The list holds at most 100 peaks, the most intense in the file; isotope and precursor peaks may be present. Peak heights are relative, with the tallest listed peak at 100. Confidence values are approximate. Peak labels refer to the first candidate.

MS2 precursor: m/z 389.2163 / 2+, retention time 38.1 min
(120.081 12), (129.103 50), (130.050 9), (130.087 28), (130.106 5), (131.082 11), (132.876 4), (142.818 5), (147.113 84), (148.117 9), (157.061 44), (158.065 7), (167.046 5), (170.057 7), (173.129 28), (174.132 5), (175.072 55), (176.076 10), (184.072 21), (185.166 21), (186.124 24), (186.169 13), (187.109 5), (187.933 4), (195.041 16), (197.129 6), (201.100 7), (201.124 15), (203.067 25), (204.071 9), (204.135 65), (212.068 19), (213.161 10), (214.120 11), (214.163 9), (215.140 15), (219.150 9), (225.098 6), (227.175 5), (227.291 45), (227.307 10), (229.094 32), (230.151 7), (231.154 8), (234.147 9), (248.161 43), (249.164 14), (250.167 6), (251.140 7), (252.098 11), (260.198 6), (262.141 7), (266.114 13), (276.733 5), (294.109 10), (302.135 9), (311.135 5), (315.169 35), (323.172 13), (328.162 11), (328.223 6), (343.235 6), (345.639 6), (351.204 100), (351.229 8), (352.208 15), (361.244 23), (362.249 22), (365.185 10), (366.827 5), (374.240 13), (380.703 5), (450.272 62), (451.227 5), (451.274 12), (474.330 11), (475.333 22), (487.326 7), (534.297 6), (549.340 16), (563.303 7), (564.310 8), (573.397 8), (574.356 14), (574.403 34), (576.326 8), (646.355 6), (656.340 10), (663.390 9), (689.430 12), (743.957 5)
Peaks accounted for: 351.204 = y3, 147.113 = y1, 204.135 = y2, 450.272 = y4, 129.103 = y1-H2O, 229.094 = b2, 130.087 = y1-NH3, 186.124 = y2-H2O, 212.068 = b2-NH3, 549.340 = y5, 352.208 = y3 13C, 120.081 = immonium F, 451.274 = y4 13C, 328.162 = b3, 663.390 = y6, 148.117 = y1 13C, 201.100 = a2, 646.355 = y6-NH3, 130.106 = y1-H2O 13C, 380.703 = p-NH3 2+, 311.135 = b3-NH3, 187.109 = y2-NH3
Peptide call: NNVVFGK
ID confidence: 99%
Molecular formula: C35H56N10O10
Error: -0.1 ppm
Share of listed intensity explained: 39%
Cleavages seen: 6 of 6
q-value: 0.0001

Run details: The sample derives from Arabidopsis thaliana. Sample conditions: strain: Col-0; material: seedlings, 7-day-old; extract: streptavidin pull-down of biotinylated proteins, on-bead trypsin digest. The digesting enzyme was trypsin. Fragmentation: HCD; instrument: Orbitrap Exploris 480.